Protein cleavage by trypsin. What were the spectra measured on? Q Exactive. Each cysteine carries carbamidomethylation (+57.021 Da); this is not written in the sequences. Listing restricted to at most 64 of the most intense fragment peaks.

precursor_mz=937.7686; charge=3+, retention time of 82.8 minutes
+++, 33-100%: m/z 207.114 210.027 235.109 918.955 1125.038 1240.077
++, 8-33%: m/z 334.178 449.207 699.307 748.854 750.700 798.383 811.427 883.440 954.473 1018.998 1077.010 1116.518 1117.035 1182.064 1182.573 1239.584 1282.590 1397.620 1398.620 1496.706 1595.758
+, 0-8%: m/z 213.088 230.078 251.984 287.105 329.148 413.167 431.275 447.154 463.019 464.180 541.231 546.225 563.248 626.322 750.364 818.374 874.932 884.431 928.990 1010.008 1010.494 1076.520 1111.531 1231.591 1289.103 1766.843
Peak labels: y3 +QKR at 431.28; y6 +ENH at 811.43; y9 +GQD at 1111.53; y11 +NG at 1282.59; y12 +D at 1397.62; y12++ at 699.31; y13 +V at 1496.71; y13++ at 748.85; y14 +V at 1595.76; y14++ at 798.38; y16++ +GI at 883.44; y17++ +A at 918.96; y18++ +A at 954.47; y19++ +E at 1019.00; y20++ +D at 1076.52; y21++ +P at 1125.04; y22++ +N at 1182.06; y23++ +D at 1239.58; y24++ +V at 1289.10; b2 +YA at 235.11; b3 +V at 334.18; b4 +D at 449.21; b5 +N at 563.25; y16-NH3++ at 874.93; y19-NH3++ at 1010.49; y21-NH3++ at 1116.52; b5-NH3 at 546.23; a2 at 207.11; int(PD) at 213.09; int(DN) at 230.08; int(VDN) at 329.15; int(PDEA) at 413.17; int(PDEAAG) at 541.23; y22++ isotope at 1182.57; y23++ isotope at 1240.08; y12 isotope at 1398.62
Possible identities:
1) YAVDNPDEAAGIVVDNGGQDENHQKR (prob. 99%)
Modified residues: none; Precursor mass error: -0.6 ppm; Matched intensity: 80%; Neutral mass: 2810.284 Da